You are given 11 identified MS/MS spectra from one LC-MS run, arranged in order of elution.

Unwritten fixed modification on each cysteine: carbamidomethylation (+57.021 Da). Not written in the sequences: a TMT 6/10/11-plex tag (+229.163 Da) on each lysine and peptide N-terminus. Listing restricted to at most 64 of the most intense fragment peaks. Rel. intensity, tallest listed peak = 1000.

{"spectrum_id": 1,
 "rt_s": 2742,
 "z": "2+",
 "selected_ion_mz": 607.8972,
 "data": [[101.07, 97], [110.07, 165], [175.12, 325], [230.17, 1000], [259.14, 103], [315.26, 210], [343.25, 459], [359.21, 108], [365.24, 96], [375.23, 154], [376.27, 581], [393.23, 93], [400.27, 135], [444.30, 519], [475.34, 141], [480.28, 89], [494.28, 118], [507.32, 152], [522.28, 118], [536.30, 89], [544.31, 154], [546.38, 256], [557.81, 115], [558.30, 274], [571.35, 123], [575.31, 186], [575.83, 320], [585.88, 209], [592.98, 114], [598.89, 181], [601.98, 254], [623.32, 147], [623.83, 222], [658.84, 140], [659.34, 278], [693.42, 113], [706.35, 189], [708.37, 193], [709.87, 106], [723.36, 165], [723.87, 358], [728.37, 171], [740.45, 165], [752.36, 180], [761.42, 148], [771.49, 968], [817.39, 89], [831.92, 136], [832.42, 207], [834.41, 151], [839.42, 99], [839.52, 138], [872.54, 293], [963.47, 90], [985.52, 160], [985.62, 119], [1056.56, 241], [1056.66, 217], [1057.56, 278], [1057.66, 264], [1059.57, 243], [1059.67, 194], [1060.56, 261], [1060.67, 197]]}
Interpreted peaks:
whole tag	230.17
y5	771.49
y1	376.27
b2	444.30
b1	343.25
y6	872.54
y3	546.38
a1	315.26
p-H2O^2	598.89
b5	740.45
y2	475.34
b6	839.52
Imm-Q	101.07
Matches: {"LTPQAVK": "very strong, 99%"}

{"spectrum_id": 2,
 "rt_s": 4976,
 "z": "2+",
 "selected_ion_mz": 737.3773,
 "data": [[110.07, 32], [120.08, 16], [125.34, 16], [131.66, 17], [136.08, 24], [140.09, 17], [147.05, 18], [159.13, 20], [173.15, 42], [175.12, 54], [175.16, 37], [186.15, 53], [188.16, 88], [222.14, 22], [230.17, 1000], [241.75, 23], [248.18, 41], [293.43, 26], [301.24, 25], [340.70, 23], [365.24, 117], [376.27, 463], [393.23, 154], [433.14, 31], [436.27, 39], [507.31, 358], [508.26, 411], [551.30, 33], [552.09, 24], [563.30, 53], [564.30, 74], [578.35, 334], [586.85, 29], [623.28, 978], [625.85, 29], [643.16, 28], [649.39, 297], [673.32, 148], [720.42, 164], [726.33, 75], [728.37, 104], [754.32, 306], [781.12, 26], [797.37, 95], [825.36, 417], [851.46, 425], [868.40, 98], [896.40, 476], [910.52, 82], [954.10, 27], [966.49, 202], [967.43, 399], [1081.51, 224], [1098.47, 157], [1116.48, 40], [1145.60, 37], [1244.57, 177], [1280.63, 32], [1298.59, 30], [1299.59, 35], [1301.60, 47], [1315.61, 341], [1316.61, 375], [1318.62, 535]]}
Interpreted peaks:
whole tag	230.17
b3	623.28
b6	896.40
y1	376.27
y6	851.46
b5	825.36
b2	508.26
b7	967.43
y2	507.31
y3	578.35
b4	754.32
y4	649.39
y8	1081.51
y7	966.49
y5	720.42
b8	1098.47
b1	393.23
a1	365.24
p-H2O^2	728.37
a6	868.40
a5	797.37
a4	726.33
int DDMA	433.14
Imm-Y	136.08
Matches: {"YDDMAAAMK": "very strong, 99%"}

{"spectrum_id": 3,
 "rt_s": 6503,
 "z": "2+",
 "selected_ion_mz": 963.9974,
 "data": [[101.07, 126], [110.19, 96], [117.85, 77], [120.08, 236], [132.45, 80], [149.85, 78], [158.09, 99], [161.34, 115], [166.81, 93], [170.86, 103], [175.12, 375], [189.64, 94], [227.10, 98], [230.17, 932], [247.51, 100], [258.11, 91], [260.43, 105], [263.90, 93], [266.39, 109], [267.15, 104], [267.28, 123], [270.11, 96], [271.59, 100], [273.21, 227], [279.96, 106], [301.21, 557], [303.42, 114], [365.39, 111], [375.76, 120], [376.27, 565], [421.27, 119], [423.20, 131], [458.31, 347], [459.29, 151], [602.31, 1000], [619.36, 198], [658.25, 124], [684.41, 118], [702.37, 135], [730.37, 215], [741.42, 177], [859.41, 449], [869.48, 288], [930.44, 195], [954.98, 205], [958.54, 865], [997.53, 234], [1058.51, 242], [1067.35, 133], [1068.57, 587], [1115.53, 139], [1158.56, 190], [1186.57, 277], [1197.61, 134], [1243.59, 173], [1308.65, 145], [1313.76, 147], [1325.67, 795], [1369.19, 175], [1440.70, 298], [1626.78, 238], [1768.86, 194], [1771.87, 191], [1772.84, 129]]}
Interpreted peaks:
b3	602.31
whole tag	230.17
y13	1325.67
y11	1068.57
b1	301.21
b5	859.41
y1	175.12
y4	458.31
y14	1440.70
y9	869.48
b9	1186.57
b7	1058.51
y15	1626.78
y10	997.53
a1	273.21
b4	730.37
p-H2O^2	954.98
b6	930.44
a9	1158.56
y7	741.42
b10	1243.59
a2	459.29
y13-NH3	1308.65
b8	1115.53
a4	702.37
y12	1197.61
Imm-Q	101.07
y6	684.41
y1-NH3	158.09
int PE	227.10
int QE	258.11
Matches: {"AWDQEAQGAGPELGLR": "very strong, 99%"}

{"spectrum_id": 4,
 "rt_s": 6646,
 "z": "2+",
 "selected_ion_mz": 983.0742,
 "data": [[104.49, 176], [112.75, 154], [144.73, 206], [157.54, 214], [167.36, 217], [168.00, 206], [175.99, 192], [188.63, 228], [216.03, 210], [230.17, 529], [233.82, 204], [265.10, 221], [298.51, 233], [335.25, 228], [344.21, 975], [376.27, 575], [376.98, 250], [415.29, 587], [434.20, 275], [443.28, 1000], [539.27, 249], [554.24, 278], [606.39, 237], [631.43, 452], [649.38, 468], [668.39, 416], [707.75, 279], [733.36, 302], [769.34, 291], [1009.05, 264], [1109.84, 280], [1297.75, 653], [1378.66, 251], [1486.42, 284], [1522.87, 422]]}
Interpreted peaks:
b2	443.28
b1	344.21
y10	1297.75
a2	415.29
y1	376.27
whole tag	230.17
y10^2	649.38
y4	631.43
y12	1522.87
b4	668.39
int PPETE	554.24
Matches: {"NVPQPPETEIALAK": "strong, 90%"}

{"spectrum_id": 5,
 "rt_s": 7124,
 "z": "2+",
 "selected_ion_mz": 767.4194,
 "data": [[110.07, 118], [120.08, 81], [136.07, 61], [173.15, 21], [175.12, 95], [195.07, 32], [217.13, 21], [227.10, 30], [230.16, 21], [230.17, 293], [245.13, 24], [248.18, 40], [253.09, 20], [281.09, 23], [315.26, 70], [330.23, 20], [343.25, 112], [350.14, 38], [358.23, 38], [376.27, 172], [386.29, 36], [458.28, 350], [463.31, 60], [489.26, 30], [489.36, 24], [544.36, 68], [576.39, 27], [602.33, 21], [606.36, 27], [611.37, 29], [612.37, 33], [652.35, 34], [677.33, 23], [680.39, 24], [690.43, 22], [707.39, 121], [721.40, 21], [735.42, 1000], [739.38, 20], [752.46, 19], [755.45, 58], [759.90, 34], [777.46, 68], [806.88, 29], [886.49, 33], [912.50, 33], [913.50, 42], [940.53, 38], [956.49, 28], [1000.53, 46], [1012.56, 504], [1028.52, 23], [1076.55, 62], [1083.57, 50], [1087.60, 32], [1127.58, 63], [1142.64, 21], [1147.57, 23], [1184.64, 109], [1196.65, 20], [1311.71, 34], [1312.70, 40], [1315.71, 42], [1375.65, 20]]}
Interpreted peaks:
p-CH4SO^2	735.42
y10-CH4SO	1012.56
b2	458.28
whole tag	230.17
b1	343.25
y1	175.12
a1	315.26
y11-CH4SO	1127.58
y10	1076.55
b5	755.45
b9-CH4SO	1083.57
b8	1000.53
b6	886.49
b9	1147.57
b10-CH4SO	1196.65
Matches: {"IDPSIMGGM(ox)IVR": "very strong, 98%"}

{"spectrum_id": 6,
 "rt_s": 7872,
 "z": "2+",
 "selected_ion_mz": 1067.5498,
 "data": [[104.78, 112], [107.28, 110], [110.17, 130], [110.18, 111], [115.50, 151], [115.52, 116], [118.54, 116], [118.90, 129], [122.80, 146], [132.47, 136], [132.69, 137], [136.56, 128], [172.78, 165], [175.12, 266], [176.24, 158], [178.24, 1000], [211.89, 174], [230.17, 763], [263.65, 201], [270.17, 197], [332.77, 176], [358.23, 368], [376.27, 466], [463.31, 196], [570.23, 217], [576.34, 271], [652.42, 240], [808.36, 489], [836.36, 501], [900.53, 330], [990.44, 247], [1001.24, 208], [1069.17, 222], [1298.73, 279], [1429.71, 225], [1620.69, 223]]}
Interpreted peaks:
whole tag	230.17
b5	836.36
a5	808.36
y1	376.27
b1	358.23
y5	900.53
y9	1298.73
b7	990.44
y3	652.42
Matches: {"QCTGCPGMITFYIK": "strong, 90%"}

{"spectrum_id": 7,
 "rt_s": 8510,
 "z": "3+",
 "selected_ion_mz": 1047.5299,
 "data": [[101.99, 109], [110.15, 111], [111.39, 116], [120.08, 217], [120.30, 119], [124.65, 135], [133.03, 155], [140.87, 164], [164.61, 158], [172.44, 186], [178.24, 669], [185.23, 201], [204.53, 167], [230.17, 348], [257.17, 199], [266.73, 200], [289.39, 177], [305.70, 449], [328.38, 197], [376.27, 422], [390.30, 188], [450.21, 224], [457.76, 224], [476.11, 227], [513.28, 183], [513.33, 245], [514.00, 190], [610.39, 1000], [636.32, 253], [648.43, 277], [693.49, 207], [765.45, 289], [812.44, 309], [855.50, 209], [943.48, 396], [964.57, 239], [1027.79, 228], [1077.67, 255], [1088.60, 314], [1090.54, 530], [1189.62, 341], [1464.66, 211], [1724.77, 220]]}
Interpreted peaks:
y3	610.39
b7	1090.54
y3^2	305.70
y1	376.27
b6	943.48
whole tag	230.17
b8	1189.62
b5	812.44
y8	1077.67
y2	513.33
y7	964.57
Imm-F	120.08
b10	1464.66
y2^2	257.17
Matches: {"IQPEDMFVCDINEQDISGPLPHK": "strong, 90%"}

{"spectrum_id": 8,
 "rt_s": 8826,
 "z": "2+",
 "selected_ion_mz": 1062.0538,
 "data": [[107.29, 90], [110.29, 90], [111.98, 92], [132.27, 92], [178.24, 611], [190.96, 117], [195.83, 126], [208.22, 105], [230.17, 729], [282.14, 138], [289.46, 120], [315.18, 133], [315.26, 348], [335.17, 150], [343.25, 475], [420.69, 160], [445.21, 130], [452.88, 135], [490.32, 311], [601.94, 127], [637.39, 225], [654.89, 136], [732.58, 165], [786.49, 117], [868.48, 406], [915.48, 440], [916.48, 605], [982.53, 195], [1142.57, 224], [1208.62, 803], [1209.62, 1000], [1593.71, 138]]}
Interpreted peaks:
y11 13C	1209.62
y11	1208.62
whole tag	230.17
b1	343.25
b5	915.48
y8	868.48
a1	315.26
b2	490.32
b3	637.39
y9	982.53
Matches: {"IFFYDPENPPASEVIR": "strong, 90%"}

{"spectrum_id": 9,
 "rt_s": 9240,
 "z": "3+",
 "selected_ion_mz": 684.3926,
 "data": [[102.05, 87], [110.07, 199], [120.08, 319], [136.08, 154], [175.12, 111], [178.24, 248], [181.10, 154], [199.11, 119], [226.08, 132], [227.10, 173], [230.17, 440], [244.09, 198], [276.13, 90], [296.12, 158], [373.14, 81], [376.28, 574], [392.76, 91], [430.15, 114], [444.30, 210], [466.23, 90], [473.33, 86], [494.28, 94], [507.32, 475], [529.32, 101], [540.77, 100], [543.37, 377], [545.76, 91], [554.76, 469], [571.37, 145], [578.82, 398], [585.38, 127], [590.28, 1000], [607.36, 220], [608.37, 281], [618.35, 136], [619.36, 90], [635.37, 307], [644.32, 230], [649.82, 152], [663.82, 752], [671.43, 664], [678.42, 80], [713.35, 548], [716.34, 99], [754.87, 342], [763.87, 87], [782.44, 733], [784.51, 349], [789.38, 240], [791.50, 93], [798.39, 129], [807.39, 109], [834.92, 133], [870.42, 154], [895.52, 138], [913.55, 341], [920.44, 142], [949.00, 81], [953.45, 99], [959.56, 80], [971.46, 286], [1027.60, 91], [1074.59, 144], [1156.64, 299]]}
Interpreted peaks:
y4	782.44
b4	671.43
y1	376.28
y2	507.32
whole tag	230.17
b3	543.37
b5	784.51
b6	913.55
Imm-F	120.08
y3	635.37
b8	1156.64
b2	444.30
y5	895.52
y3-NH3	618.35
b7	1027.60
Imm-E	102.05
int ENE	373.14
Matches: {"TIVQLENEIFQMK": "very strong, 99%"}

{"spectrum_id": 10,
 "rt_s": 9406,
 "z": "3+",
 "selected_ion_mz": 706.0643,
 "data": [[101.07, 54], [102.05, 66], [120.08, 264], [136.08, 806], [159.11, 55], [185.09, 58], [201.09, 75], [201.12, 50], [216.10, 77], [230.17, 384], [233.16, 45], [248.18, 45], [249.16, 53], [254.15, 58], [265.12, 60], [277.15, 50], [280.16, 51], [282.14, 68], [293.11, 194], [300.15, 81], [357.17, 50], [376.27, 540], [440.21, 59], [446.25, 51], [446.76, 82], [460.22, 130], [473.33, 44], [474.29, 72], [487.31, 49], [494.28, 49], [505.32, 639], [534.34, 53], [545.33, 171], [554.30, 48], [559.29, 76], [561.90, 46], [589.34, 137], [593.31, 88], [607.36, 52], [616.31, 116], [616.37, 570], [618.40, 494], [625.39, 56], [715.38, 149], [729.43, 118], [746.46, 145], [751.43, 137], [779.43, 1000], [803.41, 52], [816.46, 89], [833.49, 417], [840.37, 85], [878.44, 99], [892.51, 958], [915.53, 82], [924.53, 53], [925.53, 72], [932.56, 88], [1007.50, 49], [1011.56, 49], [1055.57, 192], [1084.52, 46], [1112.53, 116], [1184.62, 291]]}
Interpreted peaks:
b5	779.43
b6	892.51
Imm-Y	136.08
y2	505.32
b4	616.37
y1	376.27
y3	618.40
y5	833.49
whole tag	230.17
b8	1184.62
int YE	293.11
b7	1055.57
b3	545.33
y4	746.46
a5	751.43
y4-NH3	729.43
y5-NH3	816.46
y6	932.56
y6-NH3	915.53
int SQ	216.10
b2	474.29
Imm-E	102.05
int YE-CO	265.12
Imm-Q	101.07
int YL-CO	249.16
int YL	277.15
y2-H2O	487.31
Matches: {"MLAAYLYEVSQLEK": "very strong, 99%"}

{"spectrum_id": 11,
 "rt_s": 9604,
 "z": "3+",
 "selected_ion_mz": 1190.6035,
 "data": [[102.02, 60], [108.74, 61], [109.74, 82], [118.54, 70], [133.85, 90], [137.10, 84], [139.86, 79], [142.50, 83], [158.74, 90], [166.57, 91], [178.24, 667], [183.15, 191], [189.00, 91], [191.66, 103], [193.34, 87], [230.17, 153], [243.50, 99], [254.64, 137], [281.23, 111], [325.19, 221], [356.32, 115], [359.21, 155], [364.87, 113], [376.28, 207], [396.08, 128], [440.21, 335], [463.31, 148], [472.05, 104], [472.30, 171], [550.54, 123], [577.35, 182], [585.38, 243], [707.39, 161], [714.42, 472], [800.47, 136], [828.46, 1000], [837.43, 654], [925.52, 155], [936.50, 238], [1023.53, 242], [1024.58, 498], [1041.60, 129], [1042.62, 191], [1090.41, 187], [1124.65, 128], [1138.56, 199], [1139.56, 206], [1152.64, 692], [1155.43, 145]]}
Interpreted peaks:
b5	828.46
b8	1152.64
y5	837.43
b7	1024.58
b4	714.42
int ENPV	440.21
b3	585.38
y7	1023.53
y6	936.50
int PVQ	325.19
y1	376.28
y8 13C	1139.56
y8	1138.56
y3	577.35
b2	472.30
b1	359.21
b6	925.52
whole tag	230.17
y2	463.31
a5	800.47
a8	1124.65
Matches: {"ELLENPVQPINDLSYFGCLDSVMENSK": "very strong, 99%"}

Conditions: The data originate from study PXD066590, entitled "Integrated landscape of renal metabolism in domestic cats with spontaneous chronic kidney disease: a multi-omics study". Material from Felis catus was analysed. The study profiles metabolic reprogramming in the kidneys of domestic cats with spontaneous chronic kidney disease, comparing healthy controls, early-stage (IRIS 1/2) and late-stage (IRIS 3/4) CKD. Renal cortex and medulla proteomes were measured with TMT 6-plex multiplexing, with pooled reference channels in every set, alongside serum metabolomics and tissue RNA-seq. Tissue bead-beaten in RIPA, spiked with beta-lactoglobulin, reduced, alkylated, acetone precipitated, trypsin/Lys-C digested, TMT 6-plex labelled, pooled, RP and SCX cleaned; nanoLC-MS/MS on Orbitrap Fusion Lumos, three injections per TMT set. Experimental condition: material: kidney cortex. The digest was prepared with trypsin. The spectra were recorded on Orbitrap Fusion Lumos.